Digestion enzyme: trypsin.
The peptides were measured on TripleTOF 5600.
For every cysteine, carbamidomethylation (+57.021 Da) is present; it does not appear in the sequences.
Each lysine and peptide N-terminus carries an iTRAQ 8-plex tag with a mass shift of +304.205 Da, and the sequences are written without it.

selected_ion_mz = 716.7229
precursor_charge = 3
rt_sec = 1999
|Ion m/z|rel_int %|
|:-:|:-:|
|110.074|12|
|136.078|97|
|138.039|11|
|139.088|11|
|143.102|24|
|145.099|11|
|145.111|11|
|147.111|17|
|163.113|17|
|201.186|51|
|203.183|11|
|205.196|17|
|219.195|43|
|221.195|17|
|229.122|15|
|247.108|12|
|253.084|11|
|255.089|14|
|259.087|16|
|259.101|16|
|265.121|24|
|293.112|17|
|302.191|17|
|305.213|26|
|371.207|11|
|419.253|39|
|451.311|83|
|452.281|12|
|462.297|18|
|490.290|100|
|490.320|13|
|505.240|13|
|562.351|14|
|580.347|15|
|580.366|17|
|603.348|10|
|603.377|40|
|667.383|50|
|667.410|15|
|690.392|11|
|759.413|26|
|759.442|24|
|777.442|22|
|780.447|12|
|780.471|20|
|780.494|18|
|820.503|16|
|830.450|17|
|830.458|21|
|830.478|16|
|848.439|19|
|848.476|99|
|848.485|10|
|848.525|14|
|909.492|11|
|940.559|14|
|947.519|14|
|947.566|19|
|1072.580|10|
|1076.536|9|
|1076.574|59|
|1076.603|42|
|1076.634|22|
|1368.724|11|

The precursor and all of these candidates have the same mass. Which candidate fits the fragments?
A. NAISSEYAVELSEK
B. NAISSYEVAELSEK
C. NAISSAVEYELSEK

NAISSAVEYELSEK (C).

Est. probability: 0.99
Annotated peaks: Y immonium at 136.078 | internal-EY at 293.112 | cleaved tag at 305.213 | b(1) at 419.253 | y(1) at 451.311 | a(2) at 462.297 | b(2) at 490.290 | y(2)-H2O at 562.351 | y(2) at 580.366 | b(3) at 603.377 | y(3) at 667.383 | b(4) at 690.392 | b(5)-H2O at 759.442 | b(5) at 777.442 | y(4) at 780.471 | b(6)-H2O at 830.458 | b(6) at 848.476 | y(6) at 1072.580 | b(8) at 1076.574